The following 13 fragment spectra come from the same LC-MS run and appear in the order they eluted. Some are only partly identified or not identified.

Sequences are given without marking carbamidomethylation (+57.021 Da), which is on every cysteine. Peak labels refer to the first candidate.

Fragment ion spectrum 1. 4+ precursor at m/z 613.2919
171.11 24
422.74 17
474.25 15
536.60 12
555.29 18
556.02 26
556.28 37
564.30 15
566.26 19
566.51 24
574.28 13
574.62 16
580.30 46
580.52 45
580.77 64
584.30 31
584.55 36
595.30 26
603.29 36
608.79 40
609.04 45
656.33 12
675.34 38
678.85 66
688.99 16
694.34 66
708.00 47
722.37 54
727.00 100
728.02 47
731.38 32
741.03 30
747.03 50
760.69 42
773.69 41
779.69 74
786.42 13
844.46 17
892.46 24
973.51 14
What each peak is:
y4 474.25
y5 603.29
y6 731.38
y7 844.46
y7^2+ 422.74
y8 973.51
y12^2+ 678.85
y13^2+ 722.37
y14^2+ 786.42
y16^2+ 892.46
y16^3+ 595.30
y19^3+ 688.99
y20^3+ 708.00
y21^3+ 727.00
y22^3+ 760.69
y23^3+ 779.69
b2 171.11
precursor-H2O^4+ 608.79
precursor-NH3^4+ 609.04
Putative peptide: LGTGGGGS[Phospho]PDKSPSAQELKEQGNR - 0.90 / LGT[Phospho]GGGGSPDKSPSAQELKEQGNR - 0.10
The fragments leave the site open.
Formula: C96H161N32O41P
Precursor error: +6.1 ppm
Source protein: E3 ubiquitin-protein ligase CHIP (Stub1, Q9WUD1)
Observed mass: 2449.138 Da

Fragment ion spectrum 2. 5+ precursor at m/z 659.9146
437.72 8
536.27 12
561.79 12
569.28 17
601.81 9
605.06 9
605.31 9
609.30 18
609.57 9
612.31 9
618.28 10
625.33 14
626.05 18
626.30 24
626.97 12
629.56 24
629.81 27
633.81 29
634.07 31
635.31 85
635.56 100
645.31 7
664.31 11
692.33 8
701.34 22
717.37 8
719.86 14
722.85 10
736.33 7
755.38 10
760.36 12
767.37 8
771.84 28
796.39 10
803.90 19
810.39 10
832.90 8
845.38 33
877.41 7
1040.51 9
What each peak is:
y8 810.39
y11^2+ 561.79
y12^2+ 612.31
y14^2+ 719.86
y15^2+ 755.38
y16^2+ 803.90
y16^3+ 536.27
b14^2+ 736.33
b15^2+ 771.84
b16^2+ 845.38
b15-H3PO4^2+ 722.85
b16-H3PO4^2+ 796.39
Putative peptide: RSLEPS[Phospho]ENVHGAGGAFPASQTPSKPASADGHR - 0.50 / RS[Phospho]LEPSENVHGAGGAFPASQTPSKPASADGHR - 0.35
The fragments leave the site open.
Source protein: Proto-oncogene tyrosine-protein kinase Src (Src, P05480)
Observed mass: 3294.537 Da

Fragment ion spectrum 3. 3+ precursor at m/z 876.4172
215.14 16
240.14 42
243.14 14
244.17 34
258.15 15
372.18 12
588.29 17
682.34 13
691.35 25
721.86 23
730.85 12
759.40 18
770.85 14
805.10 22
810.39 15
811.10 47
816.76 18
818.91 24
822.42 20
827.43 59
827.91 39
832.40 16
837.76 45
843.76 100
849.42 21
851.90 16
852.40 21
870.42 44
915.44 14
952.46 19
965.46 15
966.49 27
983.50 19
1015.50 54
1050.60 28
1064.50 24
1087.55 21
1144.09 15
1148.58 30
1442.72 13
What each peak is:
y2 244.17
y9 952.46
y11 1148.58
y14^2+ 770.85
y19^2+ 1064.50
b2 243.14
b3 372.18
b9 1087.55
y11-H3PO4 1050.60
y14-H3PO4 1442.72
y14-H3PO4^2+ 721.86
y19-H3PO4^2+ 1015.50
b12-H3PO4^2+ 691.35
a2 215.14
precursor-H3PO4^3+ 843.76
precursor-H2O^3+ 870.42
EK-H2O internal 240.14
EK internal 258.15
PM[Oxidation]QSK internal 588.29
Putative peptide: ELEKPM[Oxidation]QSKPQS[Phospho]PVIQATAGS[Phospho]PK - 0.70 / ELEKPM[Oxidation]QSKPQS[Phospho]PVIQAT[Phospho]AGSPK - 0.20
The fragments leave the site open.
Source protein: Brefeldin A-inhibited guanine nucleotide-exchange protein 2 (Arfgef2, A2A5R2)
Observed mass: 2626.230 Da

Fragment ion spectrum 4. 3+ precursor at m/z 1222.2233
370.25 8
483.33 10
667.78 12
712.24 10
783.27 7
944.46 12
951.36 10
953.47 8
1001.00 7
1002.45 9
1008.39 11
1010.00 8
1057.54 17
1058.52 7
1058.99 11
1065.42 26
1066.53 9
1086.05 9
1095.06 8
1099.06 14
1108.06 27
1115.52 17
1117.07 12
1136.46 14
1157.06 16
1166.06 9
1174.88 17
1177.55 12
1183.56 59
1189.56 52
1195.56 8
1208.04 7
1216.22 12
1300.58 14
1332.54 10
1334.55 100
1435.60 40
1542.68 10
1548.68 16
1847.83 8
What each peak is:
y5 712.24
y6 783.27
y8 951.36
y9 1008.39
y10 1065.42
y13 1334.55
y13^2+ 667.78
y14 1435.60
y15 1548.68
y18 1847.83
y24^2+ 1208.04
y26^2+ 1300.58
b3 370.25
b4 483.33
b19^2+ 1002.45
b20^2+ 1058.99
b22^2+ 1166.06
y31-H3PO4^2+ 1542.68
b19-H3PO4^2+ 953.47
b20-H3PO4^2+ 1010.00
b22-H3PO4^2+ 1117.07
b22-H2O^2+ 1157.06
precursor-H3PO4^3+ 1189.56
precursor-H2O^3+ 1216.22
Putative peptide: KLQLGTS[Phospho]QEGQGQTGSHGELLTPTAGGPAAGCCCR - 0.65 / KLQLGT[Phospho]SQEGQGQTGSHGELLTPTAGGPAAGCCCR - 0.25
The fragments leave the site open.
Source protein: Calcium/calmodulin-dependent protein kinase type 1 (Camk1, Q91YS8)
Observed mass: 3663.648 Da

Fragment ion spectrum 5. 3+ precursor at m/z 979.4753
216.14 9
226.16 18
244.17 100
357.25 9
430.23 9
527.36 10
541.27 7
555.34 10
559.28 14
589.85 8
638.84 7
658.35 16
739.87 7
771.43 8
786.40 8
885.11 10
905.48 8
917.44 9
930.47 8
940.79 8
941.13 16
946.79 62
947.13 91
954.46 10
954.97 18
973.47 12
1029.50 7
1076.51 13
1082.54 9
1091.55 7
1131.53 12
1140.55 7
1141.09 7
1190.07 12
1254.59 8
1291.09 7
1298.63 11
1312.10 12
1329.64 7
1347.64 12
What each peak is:
y2 244.17
y3 357.25
y5 527.36
y7 771.43
y10^2+ 555.34
y11^2+ 638.84
y13^2+ 739.87
y18^2+ 954.46
b4 430.23
b5 559.28
b6 658.35
b7 786.40
b9 1029.50
b13 1329.64
y2-H2O 226.16
y11-H3PO4^2+ 589.85
y17-NH3^2+ 917.44
y18-H3PO4^2+ 905.48
y21-NH3^2+ 1131.53
b5-H2O 541.27
precursor-H2O^3+ 973.47
SK internal 216.14
y18^2+ isotope 954.97
Putative peptide: VSKDEVQNEGTAAESDS[Phospho]PLKEDGLLPK - 0.98
Formula: C120H199N32O51P
Precursor error: +11.6 ppm
Source protein: Cell cycle and apoptosis regulator protein 2 (Ccar2, Q8VDP4)
Observed mass: 2935.404 Da

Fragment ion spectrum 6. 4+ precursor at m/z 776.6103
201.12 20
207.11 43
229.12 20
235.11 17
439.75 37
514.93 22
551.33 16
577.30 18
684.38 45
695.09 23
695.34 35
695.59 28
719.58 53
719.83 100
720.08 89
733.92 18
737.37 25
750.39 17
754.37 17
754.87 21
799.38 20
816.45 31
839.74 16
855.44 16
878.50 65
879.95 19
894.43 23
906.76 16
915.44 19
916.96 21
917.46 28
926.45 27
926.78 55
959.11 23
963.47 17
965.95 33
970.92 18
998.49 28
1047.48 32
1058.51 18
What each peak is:
y7 878.50
y7^2+ 439.75
y12^2+ 684.38
y13^2+ 733.92
y24^3+ 959.11
y24^4+ 719.58
b2 229.12
a2 201.12
y24^4+ isotope 719.83
y24^4+ 2nd isotope 720.08
Putative peptide: LDPYDSSEDDKEY[Phospho]VGFATLPNQVHRK - 0.20 / LDPYDSS[Phospho]EDDKEYVGFATLPNQVHRK - 0.15 / LDPYDS[Phospho]SEDDKEYVGFATLPNQVHRK - 0.15 / LDPY[Phospho]DSSEDDKEYVGFATLPNQVHRK - 0.10
The fragments leave the site open.
Observed mass: 3102.412 Da

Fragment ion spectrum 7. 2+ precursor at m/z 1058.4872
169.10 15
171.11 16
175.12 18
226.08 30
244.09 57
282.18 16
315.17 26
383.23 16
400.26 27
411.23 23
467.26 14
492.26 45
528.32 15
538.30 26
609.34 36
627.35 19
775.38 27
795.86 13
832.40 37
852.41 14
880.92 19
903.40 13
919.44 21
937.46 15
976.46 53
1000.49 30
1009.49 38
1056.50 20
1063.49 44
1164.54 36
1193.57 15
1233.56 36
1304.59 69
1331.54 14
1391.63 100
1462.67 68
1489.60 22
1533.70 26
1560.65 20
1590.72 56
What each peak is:
y1 175.12
y4 492.26
y7 775.38
y8 832.40
y9 919.44
y10 976.46
y11 1063.49
y12 1164.54
y13 1331.54
y15 1489.60
y16 1560.65
b4 315.17
b8 627.35
y13-H3PO4 1233.56
y14-H3PO4 1304.59
y15-H3PO4 1391.63
y16-H3PO4 1462.67
y17-H3PO4 1533.70
y18-H3PO4 1590.72
y18-H3PO4^2+ 795.86
y19-H3PO4^2+ 852.41
y20-H3PO4^2+ 880.92
y21-H3PO4^2+ 937.46
b6-H2O 467.26
b7-H2O 538.30
b8-H2O 609.34
precursor-H3PO4^2+ 1009.49
PA internal 169.10
GL internal 171.11
Putative peptide: SGLGLGAASAS[Phospho]TSGSGPADSVMR - 0.90
Formula: C81H139N26O36PS
Precursor error: +13.9 ppm
Source protein: Microtubule-associated protein 6 (Map6, Q7TSJ2)
Observed mass: 2114.960 Da

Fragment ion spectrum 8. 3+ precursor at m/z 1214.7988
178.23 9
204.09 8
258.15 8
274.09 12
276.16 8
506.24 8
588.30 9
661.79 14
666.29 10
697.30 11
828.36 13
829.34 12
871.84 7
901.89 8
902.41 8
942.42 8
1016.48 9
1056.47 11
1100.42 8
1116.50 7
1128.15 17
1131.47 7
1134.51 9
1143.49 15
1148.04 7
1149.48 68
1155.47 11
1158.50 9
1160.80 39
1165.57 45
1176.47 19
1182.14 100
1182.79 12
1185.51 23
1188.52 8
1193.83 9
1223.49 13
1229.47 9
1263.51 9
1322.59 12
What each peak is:
y2 276.16
y4 506.24
y5 666.29
y6 829.34
y7 942.42
y8 1056.47
y9 1185.51
y10 1322.59
y10^2+ 661.79
y11^2+ 697.30
y13^2+ 828.36
y14^2+ 901.89
b9 1100.42
b10 1229.47
y2-H2O 258.15
b10-H3PO4 1131.47
b11-H3PO4 1188.52
precursor-H3PO4^3+ 1182.14
Putative peptide: M[Oxidation]QS[Phospho]IARDSDEGS[Phospho]EEEFFDAHENLYCTEEK - 0.60 / M[Oxidation]QSIARDS[Phospho]DEGS[Phospho]EEEFFDAHENLYCTEEK - 0.30 / M[Oxidation]QS[Phospho]IARDS[Phospho]DEGSEEEFFDAHENLYCTEEK - 0.05
The fragments leave the site open.
Source protein: Membrane-associated phosphatidylinositol transfer protein 2 (Pitpnm2, Q6ZPQ6)
Observed mass: 3641.375 Da

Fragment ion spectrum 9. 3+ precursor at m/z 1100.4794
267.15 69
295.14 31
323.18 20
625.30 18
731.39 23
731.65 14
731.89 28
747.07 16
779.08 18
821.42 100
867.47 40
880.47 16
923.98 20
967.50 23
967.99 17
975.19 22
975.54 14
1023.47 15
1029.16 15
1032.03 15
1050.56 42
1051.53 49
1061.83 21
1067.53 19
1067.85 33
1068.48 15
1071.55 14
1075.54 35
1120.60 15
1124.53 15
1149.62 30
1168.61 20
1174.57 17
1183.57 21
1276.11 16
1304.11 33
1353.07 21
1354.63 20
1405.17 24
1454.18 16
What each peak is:
y6 625.30
y8 821.42
y10 1050.56
y11 1149.62
y21^2+ 1124.53
b2 295.14
y17-H3PO4^2+ 880.47
y18-H3PO4^2+ 923.98
y19-H3PO4^2+ 967.50
y21-H3PO4^2+ 1075.54
y23-H3PO4^2+ 1183.57
a2 267.15
Putative peptide: FFTTGS[Phospho]DSESESSLS[Phospho]GEELVTKPVSGNYGK - 0.20 / FFTT[Phospho]GSDSESESSLS[Phospho]GEELVTKPVSGNYGK - 0.15 / FFT[Phospho]TGSDSESESSLS[Phospho]GEELVTKPVSGNYGK - 0.15 / FFTTGS[Phospho]DSESESS[Phospho]LSGEELVTKPVSGNYGK - 0.10
The fragments leave the site open.
Observed mass: 3298.416 Da

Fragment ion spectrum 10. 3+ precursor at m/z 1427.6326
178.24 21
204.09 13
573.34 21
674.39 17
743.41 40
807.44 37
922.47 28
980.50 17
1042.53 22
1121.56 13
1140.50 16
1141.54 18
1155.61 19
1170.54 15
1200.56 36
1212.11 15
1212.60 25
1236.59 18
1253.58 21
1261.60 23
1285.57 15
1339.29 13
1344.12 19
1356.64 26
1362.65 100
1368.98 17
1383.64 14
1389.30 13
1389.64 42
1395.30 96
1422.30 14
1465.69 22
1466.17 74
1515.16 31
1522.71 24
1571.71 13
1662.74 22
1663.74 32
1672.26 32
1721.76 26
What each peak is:
y5 573.34
y7 807.44
y8 922.47
y10 1200.56
y14 1662.74
b6 674.39
b10 1140.50
b11 1253.58
y27-H3PO4^2+ 1465.69
b7-H3PO4 743.41
b10-H3PO4 1042.53
b11-H3PO4 1155.61
y14 isotope 1663.74
Putative peptide: VKEFGIS[Phospho]PSDIPFSQGGGSRPDLS[Phospho]PSYDYDDFSPSITR - 0.40 / VKEFGIS[Phospho]PSDIPFS[Phospho]QGGGSRPDLSPSYDYDDFSPSITR - 0.10 / VKEFGIS[Phospho]PSDIPFSQGGGS[Phospho]RPDLSPSYDYDDFSPSITR - 0.10
The fragments leave the site open.
Observed mass: 4279.876 Da

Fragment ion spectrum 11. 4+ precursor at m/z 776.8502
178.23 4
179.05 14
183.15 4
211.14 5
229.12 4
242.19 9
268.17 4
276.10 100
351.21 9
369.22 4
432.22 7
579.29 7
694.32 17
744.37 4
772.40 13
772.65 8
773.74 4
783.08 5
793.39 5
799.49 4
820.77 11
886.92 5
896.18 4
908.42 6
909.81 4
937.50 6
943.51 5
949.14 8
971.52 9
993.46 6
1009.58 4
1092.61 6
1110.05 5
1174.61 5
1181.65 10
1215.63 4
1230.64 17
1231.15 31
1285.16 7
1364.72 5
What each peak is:
y4 432.22
y5 579.29
y6 694.32
y7 793.39
y8 908.42
b9 1009.58
b10-H3PO4 1092.61
b18-H3PO4^2+ 993.46
Putative peptide: KPITPDLLMT[Phospho]PS[Phospho]DQGDVDLDVDFAADR - 0.80 / KPIT[Phospho]PDLLMTPS[Phospho]DQGDVDLDVDFAADR - 0.10
The fragments leave the site open.
Source protein: Sodium-dependent proline transporter (Slc6a7, Q6PGE7)
Observed mass: 3103.372 Da

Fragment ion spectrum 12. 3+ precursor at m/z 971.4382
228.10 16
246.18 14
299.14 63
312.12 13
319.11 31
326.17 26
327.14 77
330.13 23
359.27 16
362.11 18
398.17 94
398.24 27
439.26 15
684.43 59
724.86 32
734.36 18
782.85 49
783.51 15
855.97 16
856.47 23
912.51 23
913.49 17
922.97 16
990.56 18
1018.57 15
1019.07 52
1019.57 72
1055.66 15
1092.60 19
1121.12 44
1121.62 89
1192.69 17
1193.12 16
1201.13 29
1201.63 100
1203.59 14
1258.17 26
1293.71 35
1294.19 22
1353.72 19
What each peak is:
y4 398.24
y11 1203.59
y14^2+ 782.85
b3 319.11
Putative peptide: SCAWPTSNFSPLPPS[Phospho]PPIMISS[Phospho]PPGK - 0.30 / SCAWPTSNFSPLPPS[Phospho]PPIMIS[Phospho]SPPGK - 0.20 / SCAWPTSNFSPLPPSPPIMIS[Phospho]S[Phospho]PPGK - 0.10
The fragments leave the site open.
Observed mass: 2911.293 Da

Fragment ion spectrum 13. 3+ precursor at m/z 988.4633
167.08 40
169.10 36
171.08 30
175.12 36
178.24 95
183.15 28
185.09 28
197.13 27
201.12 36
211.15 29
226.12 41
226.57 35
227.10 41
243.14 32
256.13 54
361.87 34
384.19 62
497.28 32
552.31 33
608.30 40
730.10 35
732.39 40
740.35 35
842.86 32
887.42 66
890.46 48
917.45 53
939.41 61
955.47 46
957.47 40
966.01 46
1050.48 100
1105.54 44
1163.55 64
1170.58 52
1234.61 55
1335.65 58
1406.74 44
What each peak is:
y1 175.12
y6 740.35
y7 887.42
y8 1050.48
y9 1163.55
y10 1234.61
y11 1335.65
b18^2+ 957.47
Putative peptide: S[Phospho]SSISSIDKDSKEAITALYFMESFAR - 0.25 / SSSIS[Phospho]SIDKDSKEAITALYFMESFAR - 0.20 / SSS[Phospho]ISSIDKDSKEAITALYFMESFAR - 0.15 / SS[Phospho]SISSIDKDSKEAITALYFMESFAR - 0.15
The fragments leave the site open.
Observed mass: 2962.368 Da

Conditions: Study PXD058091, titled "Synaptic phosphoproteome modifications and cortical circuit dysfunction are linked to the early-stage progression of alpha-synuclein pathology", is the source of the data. The sample derives from Mus musculus. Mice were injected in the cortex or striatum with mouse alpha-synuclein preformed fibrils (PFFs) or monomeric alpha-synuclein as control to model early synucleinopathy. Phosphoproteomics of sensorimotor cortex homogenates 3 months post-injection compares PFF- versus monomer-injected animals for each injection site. Cortex homogenized in ammonium bicarbonate with inhibitors, acetone precipitated, reduced/alkylated (iodoethanol), barocycler trypsin digestion, C18 desalting, PolyMAC phosphopeptide enrichment; nanoLC C18 160-min gradient, Orbitrap Fusion Lumos DDA HCD. The sample: strain: C57; material: sensorimotor cortex homogenate; treatment: alpha-synuclein preformed fibrils; time: 3 months post-injection; extract: phosphopeptide enrichment (PolyMAC). Protease used: trypsin. The instrument was Orbitrap Fusion Lumos, and the fragmentation method was HCD.